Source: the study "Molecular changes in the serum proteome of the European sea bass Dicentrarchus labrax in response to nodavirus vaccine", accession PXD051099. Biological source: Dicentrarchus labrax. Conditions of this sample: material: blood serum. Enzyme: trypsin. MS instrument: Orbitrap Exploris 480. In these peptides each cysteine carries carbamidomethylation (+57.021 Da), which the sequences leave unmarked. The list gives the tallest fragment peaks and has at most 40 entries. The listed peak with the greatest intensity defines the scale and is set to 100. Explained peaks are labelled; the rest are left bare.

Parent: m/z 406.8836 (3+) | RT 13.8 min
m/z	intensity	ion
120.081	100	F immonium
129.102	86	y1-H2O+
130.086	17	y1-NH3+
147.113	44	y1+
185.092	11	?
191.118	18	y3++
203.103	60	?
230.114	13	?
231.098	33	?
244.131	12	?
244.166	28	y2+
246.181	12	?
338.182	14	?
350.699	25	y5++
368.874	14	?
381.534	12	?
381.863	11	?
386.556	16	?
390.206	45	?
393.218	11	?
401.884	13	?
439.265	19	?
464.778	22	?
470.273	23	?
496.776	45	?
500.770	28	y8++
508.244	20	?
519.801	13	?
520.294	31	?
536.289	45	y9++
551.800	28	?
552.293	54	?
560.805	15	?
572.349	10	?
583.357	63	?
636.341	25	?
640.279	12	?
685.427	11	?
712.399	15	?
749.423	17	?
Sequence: FAGKDYRHPK [high]
Monoisotopic mass: 1217.6305 Da
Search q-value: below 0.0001
Order not fixed by the main ion series: G3-D5, Y6-R7